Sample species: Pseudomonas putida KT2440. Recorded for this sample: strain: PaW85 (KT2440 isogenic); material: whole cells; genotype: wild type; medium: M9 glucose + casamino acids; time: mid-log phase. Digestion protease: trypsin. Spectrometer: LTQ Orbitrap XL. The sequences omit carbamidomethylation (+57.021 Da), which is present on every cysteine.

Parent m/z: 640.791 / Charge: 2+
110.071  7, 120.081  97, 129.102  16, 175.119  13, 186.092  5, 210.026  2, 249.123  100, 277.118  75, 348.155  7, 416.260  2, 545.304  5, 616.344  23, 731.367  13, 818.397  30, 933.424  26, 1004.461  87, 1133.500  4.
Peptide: FEADSDAELQR
Reliability: very high
Alternative assignments: nothing close
Mods: none
Chemical formula: C53H81N15O22
Monoisotopic mass: 1279.5681 Da
Explained intensity: 94%
Bonds covered: 9 of 10
Protein's organism: Pseudomonas putida
Stretches of unproven order: L9-Q10
Marked peaks: 175.12 -> y1, 416.26 -> y3, 545.30 -> y4, 616.34 -> y5, 731.37 -> y6, 818.40 -> y7, 933.42 -> y8, 1004.46 -> y9, 1133.50 -> y10, 277.12 -> b2, 348.16 -> b3, 249.12 -> a2, 120.08 -> immonium F